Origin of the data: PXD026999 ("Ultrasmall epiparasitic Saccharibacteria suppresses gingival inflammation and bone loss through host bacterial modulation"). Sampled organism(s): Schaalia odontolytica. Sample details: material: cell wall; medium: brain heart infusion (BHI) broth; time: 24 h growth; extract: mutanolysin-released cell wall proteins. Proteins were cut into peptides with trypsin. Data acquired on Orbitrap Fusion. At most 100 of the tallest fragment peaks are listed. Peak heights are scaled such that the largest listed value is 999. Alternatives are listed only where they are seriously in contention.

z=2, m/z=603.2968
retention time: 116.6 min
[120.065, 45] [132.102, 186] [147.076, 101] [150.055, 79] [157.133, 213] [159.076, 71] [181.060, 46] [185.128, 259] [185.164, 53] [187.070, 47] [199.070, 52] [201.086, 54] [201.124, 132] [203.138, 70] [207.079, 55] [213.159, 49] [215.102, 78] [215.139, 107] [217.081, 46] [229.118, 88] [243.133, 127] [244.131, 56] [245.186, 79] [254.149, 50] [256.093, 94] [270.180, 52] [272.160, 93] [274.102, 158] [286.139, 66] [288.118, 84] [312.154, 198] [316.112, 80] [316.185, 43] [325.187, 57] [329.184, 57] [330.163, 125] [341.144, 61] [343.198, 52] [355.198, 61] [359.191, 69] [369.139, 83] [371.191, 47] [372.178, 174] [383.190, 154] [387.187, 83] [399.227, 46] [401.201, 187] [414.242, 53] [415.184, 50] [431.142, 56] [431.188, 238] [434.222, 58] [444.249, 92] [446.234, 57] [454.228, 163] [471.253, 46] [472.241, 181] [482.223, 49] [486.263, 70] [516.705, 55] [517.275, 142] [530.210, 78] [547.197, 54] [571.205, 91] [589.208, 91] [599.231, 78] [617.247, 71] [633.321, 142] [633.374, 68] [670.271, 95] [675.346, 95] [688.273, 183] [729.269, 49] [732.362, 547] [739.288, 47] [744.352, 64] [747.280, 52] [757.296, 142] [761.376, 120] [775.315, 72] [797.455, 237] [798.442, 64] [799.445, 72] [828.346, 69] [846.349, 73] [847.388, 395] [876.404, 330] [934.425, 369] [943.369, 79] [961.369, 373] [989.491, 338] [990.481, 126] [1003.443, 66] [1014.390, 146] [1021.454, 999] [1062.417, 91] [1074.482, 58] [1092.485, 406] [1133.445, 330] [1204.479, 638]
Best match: IASSDGASAEAAR
Probability: 90%
Not ruled out: none
Mods: none; Intensity explained: 30%; Organism: Schaalia odontolytica; Termini: one end was not made by the enzyme; Order not fixed by the main ion series: A7-S8, E10-R13
Identified fragments: a2 157.133, b2 185.128, b3-18 254.149, b3 272.160, internal-SAE 288.118, b4 359.191, y4 446.234, y5 517.275, y7 675.346, y8 732.362, y9 847.388, y10 934.425, y11-18 1003.443, y11 1021.454, y12-18 1074.482, y12 1092.485